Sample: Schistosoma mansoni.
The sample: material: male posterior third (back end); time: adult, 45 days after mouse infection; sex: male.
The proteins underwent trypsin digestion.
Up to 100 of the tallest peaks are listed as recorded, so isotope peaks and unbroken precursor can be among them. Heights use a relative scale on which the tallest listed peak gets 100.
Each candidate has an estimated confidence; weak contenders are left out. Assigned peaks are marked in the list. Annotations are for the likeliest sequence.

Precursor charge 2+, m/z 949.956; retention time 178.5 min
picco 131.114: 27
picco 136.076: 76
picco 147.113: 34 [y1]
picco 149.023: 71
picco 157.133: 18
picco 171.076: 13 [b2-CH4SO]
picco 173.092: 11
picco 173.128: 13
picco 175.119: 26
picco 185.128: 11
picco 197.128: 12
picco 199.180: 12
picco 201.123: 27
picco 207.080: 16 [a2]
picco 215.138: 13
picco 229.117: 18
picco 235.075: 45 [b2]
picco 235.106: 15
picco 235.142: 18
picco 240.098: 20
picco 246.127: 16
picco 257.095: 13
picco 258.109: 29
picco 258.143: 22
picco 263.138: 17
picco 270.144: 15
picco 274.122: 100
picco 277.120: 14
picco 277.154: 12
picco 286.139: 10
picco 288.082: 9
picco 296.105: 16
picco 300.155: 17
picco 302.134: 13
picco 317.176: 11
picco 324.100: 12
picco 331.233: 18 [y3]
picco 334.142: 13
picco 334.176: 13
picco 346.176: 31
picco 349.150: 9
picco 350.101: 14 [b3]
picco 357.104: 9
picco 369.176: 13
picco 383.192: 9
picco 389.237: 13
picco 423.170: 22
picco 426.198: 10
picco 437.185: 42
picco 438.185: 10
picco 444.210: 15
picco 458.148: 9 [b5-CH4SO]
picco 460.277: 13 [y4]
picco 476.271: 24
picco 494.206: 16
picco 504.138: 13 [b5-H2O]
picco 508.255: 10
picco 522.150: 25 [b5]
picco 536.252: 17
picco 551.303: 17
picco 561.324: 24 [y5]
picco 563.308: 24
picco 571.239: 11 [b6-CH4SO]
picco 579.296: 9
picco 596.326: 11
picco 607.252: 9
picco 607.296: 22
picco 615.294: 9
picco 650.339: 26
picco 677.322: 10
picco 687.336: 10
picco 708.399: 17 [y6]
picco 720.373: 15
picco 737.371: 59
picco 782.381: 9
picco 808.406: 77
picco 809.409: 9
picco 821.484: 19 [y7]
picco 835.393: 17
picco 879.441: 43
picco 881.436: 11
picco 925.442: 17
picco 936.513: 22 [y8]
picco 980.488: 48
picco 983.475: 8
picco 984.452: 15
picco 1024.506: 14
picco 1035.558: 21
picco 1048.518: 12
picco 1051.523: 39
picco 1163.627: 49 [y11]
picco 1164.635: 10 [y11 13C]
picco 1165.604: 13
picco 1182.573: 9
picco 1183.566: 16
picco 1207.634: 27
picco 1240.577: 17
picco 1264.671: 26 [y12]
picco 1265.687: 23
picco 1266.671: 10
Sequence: M[Oxidation]SDGDLTGAVDLFTEAIK
Chance of being right: 99%
Modifications: oxidation on M1; Formula: C81H131N19O31S; Monoisotopic mass: 1897.8979 Da; Neutral mass: 1897.897 Da; Order taken from the database: M1-S2, G4-D5, G8-V10, A16-I17